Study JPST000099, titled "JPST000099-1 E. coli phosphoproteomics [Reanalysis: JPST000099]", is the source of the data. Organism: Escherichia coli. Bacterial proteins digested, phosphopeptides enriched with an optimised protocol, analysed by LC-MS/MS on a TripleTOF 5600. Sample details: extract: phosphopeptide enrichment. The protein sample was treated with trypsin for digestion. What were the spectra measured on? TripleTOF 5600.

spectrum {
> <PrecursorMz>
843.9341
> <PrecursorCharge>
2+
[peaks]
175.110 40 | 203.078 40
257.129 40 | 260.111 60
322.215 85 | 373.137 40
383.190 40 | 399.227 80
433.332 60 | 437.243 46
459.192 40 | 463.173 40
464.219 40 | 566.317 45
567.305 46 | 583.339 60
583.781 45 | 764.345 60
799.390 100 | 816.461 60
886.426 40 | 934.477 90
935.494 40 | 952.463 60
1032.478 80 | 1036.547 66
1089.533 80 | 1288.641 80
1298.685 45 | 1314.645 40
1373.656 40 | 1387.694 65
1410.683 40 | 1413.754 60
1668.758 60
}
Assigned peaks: nothing assigned
First choice: no confident match
Neutral mass: 1685.854 Da